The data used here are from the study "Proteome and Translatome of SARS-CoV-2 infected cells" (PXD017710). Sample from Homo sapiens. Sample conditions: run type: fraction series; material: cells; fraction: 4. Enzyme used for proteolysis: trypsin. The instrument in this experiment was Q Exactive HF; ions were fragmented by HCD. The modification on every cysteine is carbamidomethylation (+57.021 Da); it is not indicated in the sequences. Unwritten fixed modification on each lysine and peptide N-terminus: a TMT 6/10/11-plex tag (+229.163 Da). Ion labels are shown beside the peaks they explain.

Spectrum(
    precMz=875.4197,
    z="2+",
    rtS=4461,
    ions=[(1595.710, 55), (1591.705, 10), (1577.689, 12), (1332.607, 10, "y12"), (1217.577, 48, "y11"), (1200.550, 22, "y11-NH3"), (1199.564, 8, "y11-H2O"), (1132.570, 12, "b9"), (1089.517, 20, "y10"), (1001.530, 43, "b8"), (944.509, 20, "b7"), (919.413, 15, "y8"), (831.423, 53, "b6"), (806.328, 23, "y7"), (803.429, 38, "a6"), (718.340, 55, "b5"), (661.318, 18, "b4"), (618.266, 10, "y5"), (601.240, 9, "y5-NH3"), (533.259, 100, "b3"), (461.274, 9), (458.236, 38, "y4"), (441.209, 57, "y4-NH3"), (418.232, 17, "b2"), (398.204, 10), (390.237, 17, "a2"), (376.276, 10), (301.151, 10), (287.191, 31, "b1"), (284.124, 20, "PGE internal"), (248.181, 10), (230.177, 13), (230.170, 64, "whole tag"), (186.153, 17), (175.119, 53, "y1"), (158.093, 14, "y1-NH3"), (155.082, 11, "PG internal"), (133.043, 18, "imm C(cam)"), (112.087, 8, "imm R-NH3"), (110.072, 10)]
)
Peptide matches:
  GMDQGLLGMCPGER (near certain)
Mass error: +2.1 ppm; Intensity explained: 84%; Bond coverage: 11 of 13; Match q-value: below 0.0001; Protein: Peptidyl-prolyl cis-trans isomerase FKBP10 (FKBP10, Q96AY3); Taxon: Homo sapiens